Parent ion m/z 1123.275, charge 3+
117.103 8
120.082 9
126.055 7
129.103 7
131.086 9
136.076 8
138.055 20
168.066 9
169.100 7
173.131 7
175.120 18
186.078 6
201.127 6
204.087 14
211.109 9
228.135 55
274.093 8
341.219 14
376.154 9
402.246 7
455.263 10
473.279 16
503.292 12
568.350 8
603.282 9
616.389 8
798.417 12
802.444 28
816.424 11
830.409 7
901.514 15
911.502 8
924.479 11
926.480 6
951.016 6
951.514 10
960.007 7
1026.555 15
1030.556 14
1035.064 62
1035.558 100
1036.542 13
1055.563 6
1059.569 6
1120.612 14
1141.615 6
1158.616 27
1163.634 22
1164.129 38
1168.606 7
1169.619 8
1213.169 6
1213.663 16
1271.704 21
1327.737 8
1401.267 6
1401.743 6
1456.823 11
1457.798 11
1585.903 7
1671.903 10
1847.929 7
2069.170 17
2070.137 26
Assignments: 175.120 is y1 +R, 402.246 is y3 +NL, 503.292 is y4 +T, 616.389 is y5 +I, 802.444 is y7 +GE, 901.514 is y8 +V, 1030.556 is y9 +E, 1158.616 is y10 +Q, 1271.704 is y11 +I, 1456.823 is y12 +K[Carbamidomethyl], 1671.903 is y14 +SQ, 951.016 is y16++ +TQ, 1035.064 is y18++ +PA, 1163.634 is y21++ +SGI, 1213.169 is y22++ +V, 228.135 is b2 +VQ, 341.219 is b3 +L, 455.263 is b4 +N, 568.350 is b5 +L, 830.409 is b7 +M[Oxidation]D, 1169.619 is b21++, 1026.555 is y18-NH3++, 211.109 is b2-NH3, 926.480 is b8-NH3, 1168.606 is b11-H2O, 169.100 is int(PA), 376.154 is int(LM[Oxidation]D), 951.514 is y16++ isotope, 1035.558 is y18++ isotope, 1164.129 is y21++ isotope, 1213.663 is y22++ isotope
Match: VQLNLM[Oxidation]DLVSGIPATQSQK[Carbamidomethyl]IQEVGEITNLR
Conf.: highly likely, 90%
Mods: oxidation on M6 and carbamidomethylation on K19
Monoisotopic mass: 3366.7817 Da
Cleavages seen: 20 of 29
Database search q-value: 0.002
Protein match: Laminin subunit beta-3 (LAMB3, Q13751)
Residues: 189-218
Species: Homo sapiens
Precursor neutral mass: 3366.803 Da
Order not fixed by the main ion series: V1-Q2, M6-D7, S10-I12, P13-A14, T15-Q16, S17-Q18, G24-E25, N28-L29

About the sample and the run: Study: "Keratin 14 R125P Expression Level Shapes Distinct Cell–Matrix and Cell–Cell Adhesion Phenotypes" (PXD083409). Species of origin: Homo sapiens. The digestion used trypsin. Spectra were acquired on Q Exactive HF.